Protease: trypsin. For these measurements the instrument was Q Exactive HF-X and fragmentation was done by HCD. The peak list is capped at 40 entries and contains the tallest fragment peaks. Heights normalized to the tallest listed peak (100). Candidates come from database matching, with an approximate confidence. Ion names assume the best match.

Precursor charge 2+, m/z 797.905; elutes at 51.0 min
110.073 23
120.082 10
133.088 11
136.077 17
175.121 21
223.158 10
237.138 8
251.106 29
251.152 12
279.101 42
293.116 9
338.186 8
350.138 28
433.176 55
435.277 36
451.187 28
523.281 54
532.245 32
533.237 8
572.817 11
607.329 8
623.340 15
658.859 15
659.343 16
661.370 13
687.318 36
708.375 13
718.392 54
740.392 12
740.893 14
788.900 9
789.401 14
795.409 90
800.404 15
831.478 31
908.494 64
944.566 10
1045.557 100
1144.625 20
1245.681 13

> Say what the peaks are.
175.121  y1
435.277  y3
607.329  y5
708.375  y6
795.409  y7
908.494  y8
1045.557  y9
523.281  y9++
1144.625  y10
572.817  y10++
1245.681  y11
623.340  y11++
658.859  y12++
740.392  y13++
279.101  b2
350.138  b3
451.187  b4
687.318  b6
800.404  b7
433.176  b4-H2O
532.245  b5-H2O
251.106  a2
788.900  prec-H2O++
223.158  int HI-CO
237.138  int VH
251.152  int HI
338.186  int TVH
110.073  immonium H
120.082  immonium F
136.077  immonium Y
740.893  y13++ M+1
789.401  prec-H2O++ M+1

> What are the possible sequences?
DYATVHISTGDIFR 0.99
Looks chimeric with: SVYEATLLGGAASVTR, 2+, precursor 797.94. Ions: y7 661.370, y8 718.392, y9 831.478, y10 944.566